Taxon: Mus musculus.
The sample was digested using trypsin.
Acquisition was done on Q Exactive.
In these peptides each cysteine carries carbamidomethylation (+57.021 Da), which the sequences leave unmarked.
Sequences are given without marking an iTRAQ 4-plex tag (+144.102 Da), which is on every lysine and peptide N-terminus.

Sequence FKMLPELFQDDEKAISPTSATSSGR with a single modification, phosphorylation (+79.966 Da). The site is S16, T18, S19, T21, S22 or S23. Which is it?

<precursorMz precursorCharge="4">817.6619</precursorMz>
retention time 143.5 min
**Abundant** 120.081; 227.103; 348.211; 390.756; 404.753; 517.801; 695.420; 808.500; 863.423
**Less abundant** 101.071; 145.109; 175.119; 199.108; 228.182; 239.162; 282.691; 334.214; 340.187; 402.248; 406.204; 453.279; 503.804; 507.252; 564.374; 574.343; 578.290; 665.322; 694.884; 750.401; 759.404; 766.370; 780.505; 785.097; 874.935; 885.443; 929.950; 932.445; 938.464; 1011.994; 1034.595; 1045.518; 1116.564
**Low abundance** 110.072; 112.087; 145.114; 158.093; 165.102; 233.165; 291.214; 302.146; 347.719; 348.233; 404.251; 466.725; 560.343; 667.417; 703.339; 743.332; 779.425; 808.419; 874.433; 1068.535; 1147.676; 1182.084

Site = S16; peptide = FKMLPELFQDDEKAIS[Phospho]PTSATSSGR. Supporting ion data: y8 at 766.370 and y9 at 863.423. Fit: S16, not T18. On the basis of y7 at 665.322, y8 at 766.370 and y9 at 863.423, the site that fits is S16, not S19. A modification at S16 accounts for y5 at 507.252, y7 at 665.322 and y9 at 863.423, whereas one at T21 does not.

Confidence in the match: 0.99
Matched peaks:
- 101.071: immonium Q
- 112.087: immonium R-NH3
- 120.081: immonium F
- 145.109: tag ion
- 158.093: y1-NH3
- 175.119: y1
- 199.108: int PT
- 227.103: int PE
- 282.691: b2^2
- 302.146: y3-NH3
- 340.187: int LPE
- 348.211: b3^2
- 402.248: int EK
- 404.753: b4^2
- 406.204: y4
- 453.279: b5^2
- 466.725: y10-H3PO4^2
- 507.252: y5
- 517.801: b6^2
- 564.374: b2
- 574.343: b7^2
- 578.290: y6
- 665.322: y7
- 667.417: a3
- 694.884: y13-H3PO4^2
- 695.420: b3
- 759.404: y14-H3PO4^2
- 766.370: y8
- 780.505: a4
- 808.500: b4
- 863.423: y9
- 874.433: y16-H3PO4^2
- 874.935: y16-H3PO4^2+i
- 932.445: y10-H3PO4
- 938.464: y17-H3PO4^2
- 1011.994: y18-H3PO4^2
- 1034.595: b6
- 1045.518: y11-H3PO4
- 1068.535: y19-H3PO4^2
- 1116.564: y12-H3PO4
- 1147.676: b7